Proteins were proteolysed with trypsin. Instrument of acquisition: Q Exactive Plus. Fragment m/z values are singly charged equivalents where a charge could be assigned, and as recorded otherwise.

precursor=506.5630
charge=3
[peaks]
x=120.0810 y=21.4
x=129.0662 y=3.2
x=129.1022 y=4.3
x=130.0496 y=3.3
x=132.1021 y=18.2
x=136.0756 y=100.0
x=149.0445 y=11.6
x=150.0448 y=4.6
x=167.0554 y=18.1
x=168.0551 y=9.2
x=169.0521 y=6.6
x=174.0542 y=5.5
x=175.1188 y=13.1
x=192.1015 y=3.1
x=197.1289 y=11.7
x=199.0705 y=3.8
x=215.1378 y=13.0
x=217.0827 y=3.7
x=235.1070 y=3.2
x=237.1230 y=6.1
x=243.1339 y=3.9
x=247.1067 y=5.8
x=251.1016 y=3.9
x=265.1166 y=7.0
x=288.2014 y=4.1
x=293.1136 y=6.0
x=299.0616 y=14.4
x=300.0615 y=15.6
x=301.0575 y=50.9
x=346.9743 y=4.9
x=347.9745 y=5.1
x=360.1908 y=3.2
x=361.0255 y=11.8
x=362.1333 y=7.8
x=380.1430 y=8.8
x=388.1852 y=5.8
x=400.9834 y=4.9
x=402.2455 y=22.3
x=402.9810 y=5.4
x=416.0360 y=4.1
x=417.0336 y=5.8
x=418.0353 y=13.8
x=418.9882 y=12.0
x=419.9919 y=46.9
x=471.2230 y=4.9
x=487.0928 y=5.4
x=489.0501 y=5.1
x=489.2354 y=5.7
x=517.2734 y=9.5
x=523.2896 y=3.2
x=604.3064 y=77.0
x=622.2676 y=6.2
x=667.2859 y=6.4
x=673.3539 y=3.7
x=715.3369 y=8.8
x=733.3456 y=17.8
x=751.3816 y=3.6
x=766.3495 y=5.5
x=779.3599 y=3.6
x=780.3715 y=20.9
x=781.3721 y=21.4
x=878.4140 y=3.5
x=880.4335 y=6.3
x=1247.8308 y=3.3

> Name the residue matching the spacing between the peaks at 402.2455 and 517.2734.
The difference is 115.0279, which corresponds to aspartate (D), residue mass 115.0269.

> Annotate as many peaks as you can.
175.12 y1, 288.20 y2, 402.25 y3, 517.27 y4, 604.31 y5, 733.35 y6, 243.13 b2, 622.27 b5, 715.34 y6-H2O, 388.19 b3-H2O, 489.24 b4-H2O, 215.14 a2, 362.13 int(YTD-H2O), 380.14 int(YTD), 136.08 imm(Y)

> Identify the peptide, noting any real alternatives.
ELYTDYESDNLR
Estimated probability: 0.99

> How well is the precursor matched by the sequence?
Error in ppm: -0.7 (calculated m/z 506.5633).

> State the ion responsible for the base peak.
What appears at m/z 136.0756 is imm(Y), namely the immonium ion of tyrosine.

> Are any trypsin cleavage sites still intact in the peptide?
No site was missed.